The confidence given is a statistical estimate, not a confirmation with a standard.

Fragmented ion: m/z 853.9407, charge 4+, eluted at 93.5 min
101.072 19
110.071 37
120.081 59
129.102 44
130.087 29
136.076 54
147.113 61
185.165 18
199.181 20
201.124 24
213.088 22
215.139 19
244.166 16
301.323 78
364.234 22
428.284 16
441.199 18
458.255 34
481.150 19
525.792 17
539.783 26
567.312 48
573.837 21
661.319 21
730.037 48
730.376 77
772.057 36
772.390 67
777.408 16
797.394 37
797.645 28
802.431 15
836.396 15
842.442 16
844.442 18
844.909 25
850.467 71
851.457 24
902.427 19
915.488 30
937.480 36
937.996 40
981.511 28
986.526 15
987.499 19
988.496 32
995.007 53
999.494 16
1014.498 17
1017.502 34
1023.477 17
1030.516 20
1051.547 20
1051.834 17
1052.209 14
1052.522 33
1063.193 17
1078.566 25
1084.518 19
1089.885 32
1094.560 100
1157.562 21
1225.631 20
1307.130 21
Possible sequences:
1. ILHSHLVDYFPEFDGPQRDAQAAREFILK - 90%
Mods: none; Molecular formula: C157H234N42O44; Monoisotopic mass: 3411.7364 Da; Error: -0.8 ppm; Share of listed intensity explained: 49%; Backbone bonds with an ion: 10 of 28; Precursor neutral mass: 3411.734 Da; Residues the ladder does not order: S4-V7, P11-E12, F13-D14, G15-D19, A20-L28
Labelled peaks: imm(Q) 101.07; imm(H) 110.07; imm(F) 120.08; y1-H2O 129.10; y1-NH3 130.09; imm(Y) 136.08; y1 147.11; a2 199.18; b3 364.23; b8++ 458.26; b9++ 539.78; y15+++ 567.31; y10++ 573.84; y19+++ 730.04; y19+++ isotope 730.38; y27++++ 797.39; y27++++ isotope 797.65; y15++ 850.47; b8 915.49; y17++ 981.51; b9 1078.57; y19++ 1094.56; b10 1225.63; y22++ 1307.13

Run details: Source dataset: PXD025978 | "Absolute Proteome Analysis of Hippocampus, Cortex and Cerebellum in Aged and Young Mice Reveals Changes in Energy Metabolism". Organism of origin: Mus musculus. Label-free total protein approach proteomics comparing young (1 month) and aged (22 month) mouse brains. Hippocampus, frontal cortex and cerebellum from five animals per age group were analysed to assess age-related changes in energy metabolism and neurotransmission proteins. Sample details: strain: C57BL/10J; extract: SDS lysate, MED FASP LysC and trypsin digest. The proteins had been digested by trypsin. For these measurements the instrument was Q Exactive HF and fragmentation was done by HCD.